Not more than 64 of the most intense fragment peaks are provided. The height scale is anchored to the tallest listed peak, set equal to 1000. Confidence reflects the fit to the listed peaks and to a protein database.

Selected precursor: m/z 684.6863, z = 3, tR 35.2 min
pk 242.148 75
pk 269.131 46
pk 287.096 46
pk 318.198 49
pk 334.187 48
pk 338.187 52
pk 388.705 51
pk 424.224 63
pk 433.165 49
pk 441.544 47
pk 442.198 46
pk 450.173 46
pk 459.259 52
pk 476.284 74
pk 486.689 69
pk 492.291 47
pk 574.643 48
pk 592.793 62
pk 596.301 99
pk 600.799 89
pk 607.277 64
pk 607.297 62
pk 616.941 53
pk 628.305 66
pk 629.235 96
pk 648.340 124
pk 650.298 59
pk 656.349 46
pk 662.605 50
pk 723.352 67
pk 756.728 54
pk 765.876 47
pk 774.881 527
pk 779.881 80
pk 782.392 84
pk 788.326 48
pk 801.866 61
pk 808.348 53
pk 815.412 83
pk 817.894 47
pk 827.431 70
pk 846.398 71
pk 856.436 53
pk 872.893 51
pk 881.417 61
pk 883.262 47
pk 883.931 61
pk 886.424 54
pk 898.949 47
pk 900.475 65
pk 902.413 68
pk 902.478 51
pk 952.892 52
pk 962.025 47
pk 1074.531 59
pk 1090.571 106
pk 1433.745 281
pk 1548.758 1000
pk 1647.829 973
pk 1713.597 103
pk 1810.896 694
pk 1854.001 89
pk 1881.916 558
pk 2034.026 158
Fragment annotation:
mz,ion
242.148,b3
338.187,y2
424.224,y6-NH3 2+
596.301,y9 2+
765.876,y12-H2O 2+
774.881,y12 2+
815.412,y13-H2O 2+
1090.571,y8
1433.745,y11
1548.758,y12
1647.829,y13
1810.896,y14
1881.916,y15
Suggested sequence: GLAYVDELTPEQIREYR (99%)
Calculated mass: 2051.0324 Da
Error: +2.3 ppm
Backbone bonds with an ion: 8 of 16
Measured neutral mass: 2051.037 Da
Stretches of unproven order: G1-L2, E7-L8, P10-E15, Y16-R17

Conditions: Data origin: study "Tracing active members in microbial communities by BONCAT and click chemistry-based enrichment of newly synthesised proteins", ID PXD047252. Species in the dataset: Saccharomyces cerevisiae and Escherichia coli str. K-12 substr. W3110. The sample: extract: newly synthesised protein eluate (amino acid-blocked streptavidin beads). Protein digestion was performed with trypsin. Analysis was carried out on Bruker Daltonics timsTOF series.